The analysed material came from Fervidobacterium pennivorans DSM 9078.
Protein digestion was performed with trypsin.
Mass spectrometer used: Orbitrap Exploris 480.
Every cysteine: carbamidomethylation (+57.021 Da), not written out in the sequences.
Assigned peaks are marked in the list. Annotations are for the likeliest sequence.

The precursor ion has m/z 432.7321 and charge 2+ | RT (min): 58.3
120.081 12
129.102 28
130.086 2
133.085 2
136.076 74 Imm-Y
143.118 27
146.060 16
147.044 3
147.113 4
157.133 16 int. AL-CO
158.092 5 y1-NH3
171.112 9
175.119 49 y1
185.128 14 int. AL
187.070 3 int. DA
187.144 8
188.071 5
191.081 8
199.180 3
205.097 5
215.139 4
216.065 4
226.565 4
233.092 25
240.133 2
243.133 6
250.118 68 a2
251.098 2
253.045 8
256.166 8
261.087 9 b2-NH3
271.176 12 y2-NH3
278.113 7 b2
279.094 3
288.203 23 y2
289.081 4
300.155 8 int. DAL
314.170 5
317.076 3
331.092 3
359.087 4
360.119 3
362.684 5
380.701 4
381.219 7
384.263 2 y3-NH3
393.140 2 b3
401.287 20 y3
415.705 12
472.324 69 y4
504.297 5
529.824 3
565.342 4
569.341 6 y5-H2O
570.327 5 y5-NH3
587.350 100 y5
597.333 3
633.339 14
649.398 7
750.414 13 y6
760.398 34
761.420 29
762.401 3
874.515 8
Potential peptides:
  NYDALIR	high, 99%
Modified residues: none
Theoretical neutral mass: 863.4501 Da
Mass error: -0.5 ppm
Matched intensity: 59%
Protein match: ABC-type dipeptide transport system, periplasmic component (Ferpe_0761, H9UBI5)
Location: 382-388
Observed mass: 863.450 Da
Specificity: one end was not made by the enzyme
Order not fixed by the main ion series: none